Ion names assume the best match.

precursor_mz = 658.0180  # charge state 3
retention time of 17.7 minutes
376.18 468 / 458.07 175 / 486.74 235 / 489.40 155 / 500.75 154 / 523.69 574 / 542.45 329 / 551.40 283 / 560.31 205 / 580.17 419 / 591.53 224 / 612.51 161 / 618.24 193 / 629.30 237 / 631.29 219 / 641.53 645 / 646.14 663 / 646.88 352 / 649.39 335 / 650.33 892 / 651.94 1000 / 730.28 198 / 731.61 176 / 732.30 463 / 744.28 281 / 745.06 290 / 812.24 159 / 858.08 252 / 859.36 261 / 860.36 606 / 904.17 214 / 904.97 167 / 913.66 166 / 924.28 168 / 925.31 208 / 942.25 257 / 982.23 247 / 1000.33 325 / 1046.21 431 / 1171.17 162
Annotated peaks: 486.74 y9^2, 500.75 b9^2, 542.45 y15^3, 560.31 y5, 631.29 y6, 651.94 precursor-H2O^3, 730.28 y7, 744.28 y14^2 or a7, 859.36 y8, 913.66 b17^2, 1000.33 b9
Ranking:
1. EAFHSSILDIEVAGKVEK | 0.90
Modifications: none | Chemical formula: C88H142N22O29 | Precursor error: +0.4 ppm | Share of listed intensity explained: 26% | Protein match: Large ribosomal subunit protein bL25 (rplY, B2UER5) | Position in protein: 53-70 | Observed mass: 1971.032 Da

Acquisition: Digestion enzyme: trypsin. Analysis was carried out on LTQ Orbitrap. Fragment m/z values are accurate only to about 0.5.